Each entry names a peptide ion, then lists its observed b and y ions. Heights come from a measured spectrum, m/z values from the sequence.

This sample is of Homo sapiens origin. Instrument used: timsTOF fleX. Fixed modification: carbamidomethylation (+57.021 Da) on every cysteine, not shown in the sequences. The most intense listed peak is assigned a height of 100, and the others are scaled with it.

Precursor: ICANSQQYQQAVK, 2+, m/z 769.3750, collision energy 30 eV
274.122	89	b2
317.218	59	y3
345.159	91	b3
445.277	39	y4
459.202	48	b4
546.234	58	b5
573.336	100	y5
674.293	33	b6
736.399	67	y6
802.351	64	b7
864.457	72	y7
965.415	61	b8
992.516	63	y8
1079.548	54	y9
1093.473	54	b9
1193.591	22	y10
1221.532	45	b10
1264.628	60	y11
1292.569	63	b11

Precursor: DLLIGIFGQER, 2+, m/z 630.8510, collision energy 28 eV
229.118	27	b2
342.202	88	b3
455.286	70	b4
489.242	11	y4
625.392	30	b6
636.310	80	y5
749.394	24	y6
772.460	13	b7
806.416	100	y7
919.500	57	y8

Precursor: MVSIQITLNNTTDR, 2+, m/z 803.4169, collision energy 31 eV
318.148	75	b3
492.241	100	y4
720.327	53	y6
833.411	81	y7
934.459	60	y8
1000.550	99	b9
1047.543	68	y9

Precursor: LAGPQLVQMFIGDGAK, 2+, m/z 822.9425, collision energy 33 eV
275.171	56	y3
447.220	8	y5
467.261	87	b5
560.304	63	y6
580.345	64	b6
679.414	56	b7
707.372	100	y7
807.472	69	b8
838.413	69	y8
938.513	19	b9
966.471	71	y9
1065.540	80	y10
1085.581	31	b10
1178.624	37	y11
1255.687	8	b12
1403.735	32	y13
1460.757	27	y14

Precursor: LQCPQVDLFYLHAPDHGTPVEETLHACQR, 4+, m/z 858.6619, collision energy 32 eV
463.208	91	y3
572.264	62	y9 2+
671.304	100	y5
726.360	16	b6
1143.521	80	y9

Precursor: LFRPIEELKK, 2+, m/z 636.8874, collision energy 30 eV
275.208	72	y2
417.261	88	b3
756.440	97	b6
856.514	75	y7
885.483	65	b7
998.567	100	b8
1126.662	37	b9

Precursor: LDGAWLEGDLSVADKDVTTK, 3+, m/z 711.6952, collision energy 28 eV
286.140	58	b3
357.177	25	b4
543.256	64	b5
588.827	100	y11 2+
656.340	65	b6
739.373	84	y14 2+
785.383	8	b7
795.915	82	y15 2+
877.463	45	y8
888.954	53	y16 2+
924.473	84	y17 2+
952.984	82	y18 2+
976.531	55	y9
1291.674	33	y12

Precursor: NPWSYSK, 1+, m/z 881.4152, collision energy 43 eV
398.182	81	b3
484.240	77	y4
485.214	100	b4
670.320	100	y5
767.372	73	y6

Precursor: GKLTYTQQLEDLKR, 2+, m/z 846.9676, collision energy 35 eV
400.255	78	b4
416.298	100	y3
563.319	51	b5
660.367	57	y5
664.366	63	b6
792.425	88	b7
901.510	55	y7
920.484	82	b8
1130.616	31	y9
1277.637	69	b11
1293.680	82	y10
1394.727	34	y11

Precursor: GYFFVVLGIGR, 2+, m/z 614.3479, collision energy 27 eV
232.140	44	y2
345.224	12	y3
368.160	28	b3
402.246	82	y4
515.229	37	b4
515.330	36	y5
614.297	16	b5
614.398	100	y6
713.366	9	b6
713.467	63	y7
826.450	22	b7
860.535	16	y8
883.471	9	b8
1007.604	21	y9